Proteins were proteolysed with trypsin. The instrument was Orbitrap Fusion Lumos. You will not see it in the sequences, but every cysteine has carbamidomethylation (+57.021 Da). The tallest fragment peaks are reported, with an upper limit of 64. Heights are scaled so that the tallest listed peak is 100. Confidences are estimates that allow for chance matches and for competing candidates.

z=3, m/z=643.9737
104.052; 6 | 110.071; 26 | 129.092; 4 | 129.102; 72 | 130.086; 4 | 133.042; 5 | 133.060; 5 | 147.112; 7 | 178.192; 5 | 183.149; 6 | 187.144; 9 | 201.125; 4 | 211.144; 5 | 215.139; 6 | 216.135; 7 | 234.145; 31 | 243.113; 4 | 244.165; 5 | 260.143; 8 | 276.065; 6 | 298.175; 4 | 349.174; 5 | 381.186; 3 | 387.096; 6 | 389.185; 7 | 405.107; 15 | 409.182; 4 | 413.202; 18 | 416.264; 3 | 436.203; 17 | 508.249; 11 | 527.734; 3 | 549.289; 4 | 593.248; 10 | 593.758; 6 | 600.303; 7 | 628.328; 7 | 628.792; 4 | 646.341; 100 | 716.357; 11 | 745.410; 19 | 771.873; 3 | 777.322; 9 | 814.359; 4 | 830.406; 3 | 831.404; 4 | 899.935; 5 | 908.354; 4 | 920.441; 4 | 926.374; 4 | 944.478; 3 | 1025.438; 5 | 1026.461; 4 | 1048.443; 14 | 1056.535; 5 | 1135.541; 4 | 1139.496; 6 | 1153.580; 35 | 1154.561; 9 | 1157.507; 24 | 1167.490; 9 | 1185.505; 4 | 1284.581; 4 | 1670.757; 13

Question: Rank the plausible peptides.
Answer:
* MKEDCLPSSHVPISDSK [almost certain]

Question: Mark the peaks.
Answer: 104.052 -> imm M; 110.071 -> imm H; 129.102 -> y1-H2O; 130.086 -> y1-NH3; 133.042 -> imm C(cam); 147.112 -> y1; 183.149 -> internal LP-CO; 201.125 -> internal IS; 211.144 -> internal LP; 216.135 -> y2-H2O; 234.145 -> y2; 243.113 -> b2-NH3; 260.143 -> b2; 276.065 -> internal DC; 298.175 -> internal LPS; 349.174 -> y3; 387.096 -> internal EDC-H2O; 389.185 -> b3; 405.107 -> internal EDC; 409.182 -> internal PSSH; 413.202 -> internal PISD; 436.203 -> y4; 508.249 -> internal PSSHV; 549.289 -> y5; 593.248 -> b10++; 628.328 -> y6-H2O; 646.341 -> y6; 745.410 -> y7; 777.322 -> b6; 899.935 -> y16++; 1048.443 -> b9; 1056.535 -> y10; 1153.580 -> y11; 1157.507 -> a10; 1167.490 -> b10-H2O; 1185.505 -> b10; 1284.581 -> b11; 1670.757 -> y15

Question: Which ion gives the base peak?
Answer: Ion y6 is the peak at m/z 646.341: the last 6 residues (PISDSK), charge 1+.

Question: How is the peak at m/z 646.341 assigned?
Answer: m/z: 646.341 | Ion: y6 | Description: the last 6 residues (PISDSK), charge 1+

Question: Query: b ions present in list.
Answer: b2, b3, b6, b9, b10 and b11.